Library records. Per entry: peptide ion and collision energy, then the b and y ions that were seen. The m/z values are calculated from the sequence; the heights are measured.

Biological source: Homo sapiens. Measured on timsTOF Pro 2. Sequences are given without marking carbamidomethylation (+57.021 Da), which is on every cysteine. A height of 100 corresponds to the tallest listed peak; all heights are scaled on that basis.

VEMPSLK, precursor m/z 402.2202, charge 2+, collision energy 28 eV
add_peak(229.118, 12.94) [b2]
add_peak(260.197, 32.35) [y2]
add_peak(347.229, 42.36) [y3]
add_peak(444.282, 100.00) [y4]
add_peak(575.322, 95.90) [y5]
add_peak(704.365, 44.70) [y6]

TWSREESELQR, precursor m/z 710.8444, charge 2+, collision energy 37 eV
add_peak(416.262, 35.35) [y3]
add_peak(761.379, 100.00) [y6]
add_peak(890.421, 54.54) [y7]
add_peak(1005.427, 92.92) [b8]
add_peak(1118.511, 59.62) [b9]
add_peak(1246.570, 55.57) [b10]

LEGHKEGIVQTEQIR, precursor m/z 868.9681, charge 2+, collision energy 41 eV
add_peak(416.262, 62.99) [y3]
add_peak(437.214, 70.02) [b4]
add_peak(545.304, 83.98) [y4]
add_peak(565.309, 62.99) [b5]
add_peak(646.352, 100.00) [y5]
add_peak(694.352, 79.00) [b6]
add_peak(751.373, 52.00) [b7]
add_peak(873.479, 66.99) [y7]
add_peak(986.563, 25.00) [y8]
add_peak(1043.584, 43.99) [y9]
add_peak(1172.627, 56.98) [y10]
add_peak(1300.722, 10.00) [y11]
add_peak(1321.675, 37.99) [b12]

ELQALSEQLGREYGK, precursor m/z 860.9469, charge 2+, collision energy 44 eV
add_peak(371.193, 16.66) [b3]
add_peak(442.230, 51.86) [b4]
add_peak(496.240, 100.00) [y4]
add_peak(555.314, 45.68) [b5]
add_peak(642.346, 43.82) [b6]
add_peak(709.363, 29.00) [y6]
add_peak(771.388, 13.57) [b7]
add_peak(950.505, 53.08) [y8]
add_peak(1079.548, 47.53) [y9]
add_peak(1166.580, 42.60) [y10]
add_peak(1279.664, 41.36) [y11]
add_peak(1350.701, 5.55) [y12]

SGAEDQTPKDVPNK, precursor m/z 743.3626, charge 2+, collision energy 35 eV
add_peak(261.156, 98.73) [y2]
add_peak(358.208, 54.98) [y3]
add_peak(457.277, 57.52) [y4]
add_peak(460.167, 100.00) [b5]
add_peak(689.274, 37.50) [b7]
add_peak(797.452, 91.26) [y7]
add_peak(1029.448, 50.00) [b10]
add_peak(1128.517, 54.98) [b11]

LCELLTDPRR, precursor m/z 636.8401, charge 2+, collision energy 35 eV
add_peak(403.165, 56.69) [b3]
add_peak(428.273, 100.00) [y3]
add_peak(516.249, 33.33) [b4]
add_peak(629.333, 36.11) [b5]
add_peak(644.347, 31.67) [y5]
add_peak(757.432, 33.89) [y6]
add_peak(845.407, 38.89) [b7]
add_peak(870.516, 15.00) [y7]
add_peak(999.558, 57.23) [y8]
add_peak(1159.589, 20.00) [y9]

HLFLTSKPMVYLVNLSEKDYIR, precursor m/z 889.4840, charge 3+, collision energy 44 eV
add_peak(251.150, 66.41) [b2]
add_peak(398.219, 34.35) [b3]
add_peak(451.266, 60.30) [y3]
add_peak(511.303, 58.79) [b4]
add_peak(566.293, 41.99) [y4]
add_peak(569.299, 68.70) [y9 2+]
add_peak(577.823, 42.75) [b10 2+]
add_peak(612.350, 33.59) [b5]
add_peak(618.833, 90.09) [y10 2+]
add_peak(659.355, 55.71) [b11 2+]
add_peak(675.375, 69.48) [y11 2+]
add_peak(694.388, 73.29) [y5]
add_peak(699.382, 59.52) [b6]
add_peak(715.897, 49.61) [b12 2+]
add_peak(756.906, 90.09) [y12 2+]
add_peak(765.431, 63.38) [b13 2+]
add_peak(806.441, 98.49) [y13 2+]
add_peak(822.453, 48.85) [b14 2+]
add_peak(823.431, 71.78) [y6]
add_peak(827.477, 57.28) [b7]
add_peak(871.961, 44.26) [y14 2+]
add_peak(878.995, 51.12) [b15 2+]
add_peak(910.463, 53.42) [y7]
add_peak(920.487, 38.94) [y15 2+]
add_peak(1023.547, 54.20) [y8]
add_peak(1028.051, 100.00) [y17 2+]
add_peak(1078.575, 67.92) [y18 2+]
add_peak(1108.593, 50.39) [b19 2+]
add_peak(1135.117, 42.75) [y19 2+]
add_peak(1137.590, 35.11) [y9]
add_peak(1208.651, 71.00) [y20 2+]
add_peak(1236.658, 29.00) [y10]
add_peak(1265.193, 35.89) [y21 2+]
add_peak(1349.742, 36.65) [y11]
add_peak(1512.806, 67.92) [y12]
add_peak(1529.855, 19.08) [b13]
add_peak(1611.874, 8.40) [y13]

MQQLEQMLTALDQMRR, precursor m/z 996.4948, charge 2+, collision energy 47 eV
add_peak(388.165, 27.88) [b3]
add_peak(590.319, 88.48) [y4]
add_peak(630.292, 61.52) [b5]
add_peak(705.346, 49.05) [y5]
add_peak(758.350, 34.62) [b6]
add_peak(818.430, 100.00) [y6]
add_peak(889.391, 30.76) [b7]
add_peak(889.467, 19.23) [y7]
add_peak(990.515, 49.05) [y8]
add_peak(1103.522, 76.90) [b9]
add_peak(1103.599, 58.64) [y9]
add_peak(1402.671, 46.14) [b12]

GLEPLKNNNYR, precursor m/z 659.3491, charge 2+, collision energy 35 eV
add_peak(300.155, 100.00) [b3]
add_peak(397.208, 68.41) [b4]
add_peak(510.292, 76.86) [b5]
add_peak(566.268, 56.84) [y4]
add_peak(680.311, 72.61) [y5]
add_peak(752.430, 78.96) [b7]
add_peak(808.406, 38.94) [y6]
add_peak(921.490, 73.68) [y7]
add_peak(1018.543, 83.15) [y8]
add_peak(1147.585, 46.31) [y9]

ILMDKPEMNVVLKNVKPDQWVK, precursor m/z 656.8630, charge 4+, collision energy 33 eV
add_peak(473.243, 40.31) [b4]
add_peak(536.762, 66.41) [b9 2+]
add_peak(560.319, 77.59) [y4]
add_peak(677.896, 17.91) [y11 2+]
add_peak(727.430, 84.33) [y12 2+]
add_peak(772.399, 73.88) [y6]
add_peak(827.433, 41.80) [b7]
add_peak(833.986, 100.00) [y14 2+]
add_peak(899.506, 37.30) [y15 2+]
add_peak(900.494, 26.86) [y7]
add_peak(999.562, 36.57) [y8]
add_peak(1012.554, 32.08) [y17 2+]
add_peak(1076.601, 31.35) [y18 2+]
add_peak(1113.605, 26.86) [y9]
add_peak(1171.585, 7.46) [b10]
add_peak(1354.784, 20.15) [y11]

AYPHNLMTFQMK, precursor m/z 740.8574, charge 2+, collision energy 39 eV
add_peak(278.153, 50.00) [y2]
add_peak(406.212, 18.10) [y3]
add_peak(553.280, 31.03) [y4]
add_peak(583.262, 72.41) [b5]
add_peak(654.328, 100.00) [y5]
add_peak(696.346, 42.24) [b6]
add_peak(785.368, 64.65) [y6]
add_peak(898.453, 63.77) [y7]
add_peak(1012.495, 44.82) [y8]
add_peak(1075.503, 43.97) [b9]
add_peak(1149.554, 68.95) [y9]
add_peak(1203.562, 7.76) [b10]
add_peak(1246.607, 45.68) [y10]
add_peak(1334.602, 36.21) [b11]

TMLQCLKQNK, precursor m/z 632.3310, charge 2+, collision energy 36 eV
add_peak(389.214, 73.39) [y3]
add_peak(474.238, 45.87) [b4]
add_peak(517.309, 100.00) [y4]
add_peak(630.393, 41.28) [y5]
add_peak(634.269, 10.09) [b5]
add_peak(790.424, 48.63) [y6]
add_peak(918.483, 63.28) [y7]
add_peak(1031.567, 77.05) [y8]
add_peak(1117.549, 10.09) [b9]

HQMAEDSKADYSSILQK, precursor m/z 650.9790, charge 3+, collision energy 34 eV
add_peak(266.125, 100.00) [b2]
add_peak(275.171, 36.94) [y2]
add_peak(388.255, 29.05) [y3]
add_peak(397.165, 30.54) [b3]
add_peak(464.203, 43.36) [b8 2+]
add_peak(468.202, 54.69) [b4]
add_peak(477.251, 4.43) [y8 2+]
add_peak(499.722, 50.24) [b9 2+]
add_peak(501.340, 41.87) [y4]
add_peak(512.769, 33.01) [y9 2+]
add_peak(557.235, 59.62) [b10 2+]
add_peak(576.817, 46.80) [y10 2+]
add_peak(588.372, 48.27) [y5]
add_peak(597.245, 23.16) [b5]
add_peak(620.333, 56.64) [y11 2+]
add_peak(638.767, 50.73) [b11 2+]
add_peak(675.404, 35.47) [y6]
add_peak(677.846, 42.85) [y12 2+]
add_peak(712.272, 45.80) [b6]
add_peak(725.799, 47.78) [b13 2+]
add_peak(742.367, 29.05) [y13 2+]
add_peak(782.341, 60.11) [b14 2+]
add_peak(799.304, 29.05) [b7]
add_peak(838.467, 32.52) [y7]
add_peak(838.883, 50.24) [b15 2+]
add_peak(843.406, 22.17) [y15 2+]
add_peak(907.435, 50.73) [y16 2+]
add_peak(927.399, 19.70) [b8]
add_peak(953.494, 57.13) [y8]
add_peak(1024.531, 53.71) [y9]
add_peak(1152.626, 23.65) [y10]
add_peak(1363.558, 35.96) [b12]